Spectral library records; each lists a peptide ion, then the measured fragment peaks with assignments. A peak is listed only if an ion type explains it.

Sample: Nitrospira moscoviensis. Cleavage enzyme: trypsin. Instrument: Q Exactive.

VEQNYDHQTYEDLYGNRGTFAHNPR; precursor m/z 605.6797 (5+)
229.118 | 51 <b2+>
262.142 | 24 <y4++>
272.172 | 48 <y2+>
369.190 | 14 <y3-NH3+>
386.215 | 37 <y3+>
408.142 | 13 <internal YED>
523.278 | 32 <y4+>
594.313 | 19 <y5+>
613.813 | 89 <y11++>
686.829 | 19 <y12-NH3++>
695.345 | 100 <y12++>
751.886 | 57 <y13++>
809.398 | 63 <y14++>
865.415 | 12 <y15-NH3++>
873.923 | 63 <y15++>
899.445 | 12 <y8+>
955.446 | 30 <y16++>
1005.974 | 22 <y17++>
1006.476 | 37 <y17++ M+1>
Probability correct: 0.99

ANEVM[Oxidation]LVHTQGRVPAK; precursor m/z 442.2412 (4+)
129.103 | 100 <y1-H2O+>
130.087 | 58 <y1-NH3+>
147.113 | 62 <y1+>
169.061 | 39 <b2-NH3+>
186.088 | 34 <b2+>
201.123 | 18 <y2-NH3+>
218.150 | 12 <y2+>
298.104 | 15 <b3-NH3+>
315.203 | 54 <y3+>
360.195 | 16 <internal VM[Oxidation]L>
488.280 | 36 <y9-H2O++>
497.286 | 43 <y9++>
546.820 | 12 <y10++>
547.321 | 13 <y10++ M+1>
644.883 | 17 <y12-CH4SO++>
676.881 | 15 <y12++>
755.453 | 15 <y7+>
856.502 | 31 <y8+>
Probability correct: 0.99

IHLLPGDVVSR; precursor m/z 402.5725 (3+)
86.097 | 68 <L/I immonium>
88.040 | 17 <D immonium>
110.072 | 28 <H immonium>
112.088 | 8 <R-NH3 immonium>
158.093 | 11 <y1-NH3+>
175.120 | 50 <y1+>
187.109 | 18 <internal VS>
245.126 | 16 <y2-NH3+>
251.150 | 55 <b2+>
262.151 | 46 <y2+>
270.110 | 19 <internal PGD>
343.209 | 8 <y3-H2O+>
344.190 | 6 <y3-NH3+>
361.220 | 74 <y3+>
364.235 | 100 <b3+>
460.289 | 27 <y4+>
477.323 | 24 <b4+>
632.336 | 13 <y6+>
746.418 | 9 <b7+>
Probability correct: 0.99

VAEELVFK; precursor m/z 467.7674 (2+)
72.082 | 100 <V immonium>
84.045 | 4 <E-H2O immonium>
84.082 | 10 <K-NH3 immonium>
86.097 | 41 <L/I immonium>
102.056 | 4 <E immonium>
120.081 | 12 <F immonium>
129.103 | 22 <y1-H2O+>
130.087 | 5 <y1-NH3+>
143.118 | 31 <a2+>
147.113 | 10 <y1+>
171.113 | 12 <b2+>
173.092 | 7 <internal AE-CO>
201.088 | 5 <internal AE>
215.140 | 2 <internal EL-CO>
243.134 | 2 <internal EL>
259.093 | 7 <internal EE>
276.171 | 2 <y2-H2O+>
294.182 | 16 <y2+>
330.130 | 5 <internal AEE>
354.166 | 4 <internal EEL-H2O>
372.177 | 7 <internal EEL>
393.251 | 5 <y3+>
443.212 | 5 <internal AEEL>
506.334 | 3 <y4+>
542.284 | 2 <b5+>
635.376 | 2 <y5+>
764.421 | 4 <y6+>
835.459 | 5 <y7+>
Probability correct: 0.99